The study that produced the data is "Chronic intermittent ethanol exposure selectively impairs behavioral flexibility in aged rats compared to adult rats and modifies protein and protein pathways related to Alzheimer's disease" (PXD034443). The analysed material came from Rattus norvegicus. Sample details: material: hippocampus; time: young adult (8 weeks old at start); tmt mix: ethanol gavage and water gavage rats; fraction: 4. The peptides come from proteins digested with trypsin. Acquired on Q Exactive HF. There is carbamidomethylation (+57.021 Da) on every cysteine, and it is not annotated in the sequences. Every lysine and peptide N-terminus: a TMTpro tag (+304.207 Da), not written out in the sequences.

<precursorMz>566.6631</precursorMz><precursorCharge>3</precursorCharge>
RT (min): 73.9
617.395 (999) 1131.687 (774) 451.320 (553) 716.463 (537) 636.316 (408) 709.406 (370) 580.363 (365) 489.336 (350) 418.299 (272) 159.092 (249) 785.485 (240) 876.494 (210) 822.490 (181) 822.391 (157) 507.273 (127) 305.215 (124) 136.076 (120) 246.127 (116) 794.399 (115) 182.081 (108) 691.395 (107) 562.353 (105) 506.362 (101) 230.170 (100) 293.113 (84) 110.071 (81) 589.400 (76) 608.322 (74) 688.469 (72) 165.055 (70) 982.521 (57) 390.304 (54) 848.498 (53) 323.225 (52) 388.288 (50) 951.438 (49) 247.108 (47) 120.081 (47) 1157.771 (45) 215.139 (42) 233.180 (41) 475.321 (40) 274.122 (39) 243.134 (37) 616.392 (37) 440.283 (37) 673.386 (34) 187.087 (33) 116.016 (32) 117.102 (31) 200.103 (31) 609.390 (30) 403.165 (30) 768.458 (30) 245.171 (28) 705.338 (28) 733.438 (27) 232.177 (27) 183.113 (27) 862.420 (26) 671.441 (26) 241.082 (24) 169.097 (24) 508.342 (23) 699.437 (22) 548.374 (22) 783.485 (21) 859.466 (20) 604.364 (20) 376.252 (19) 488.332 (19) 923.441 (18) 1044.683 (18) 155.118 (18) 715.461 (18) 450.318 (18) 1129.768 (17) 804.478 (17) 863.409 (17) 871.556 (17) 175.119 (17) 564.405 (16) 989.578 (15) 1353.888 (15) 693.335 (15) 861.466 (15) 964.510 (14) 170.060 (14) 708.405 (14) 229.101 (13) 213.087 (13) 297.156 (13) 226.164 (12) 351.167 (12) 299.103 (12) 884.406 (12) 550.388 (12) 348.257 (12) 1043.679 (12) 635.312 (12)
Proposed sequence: IAQVCLEEK - firm, 99%
Formula: C62[13C]14H130N14[15N]4O22S; Calculated mass: 1696.9679 Da; Backbone bonds with an ion: 8 of 8; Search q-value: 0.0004; Neutral mass: 1696.967 Da; Order not shown by the fragments: none
Annotated peaks:
200.103,int. AQ
215.139,int. LE-CO
226.164,y1++
243.134,int. LE
246.127,int. CL-CO
274.122,int. CL
305.215,whole tag
390.304,a1
403.165,int. CLE
418.299,b1
451.320,y1
489.336,b2
562.353,y2-H2O
580.363,y2
589.400,a3
617.395,b3
688.469,a4
691.395,y3-H2O
699.437,b4-NH3
709.406,y3
716.463,b4
804.478,y4-H2O
822.490,y4
848.498,a5
859.466,b5-NH3
876.494,b5
964.510,y5-H2O
982.521,y5
989.578,b6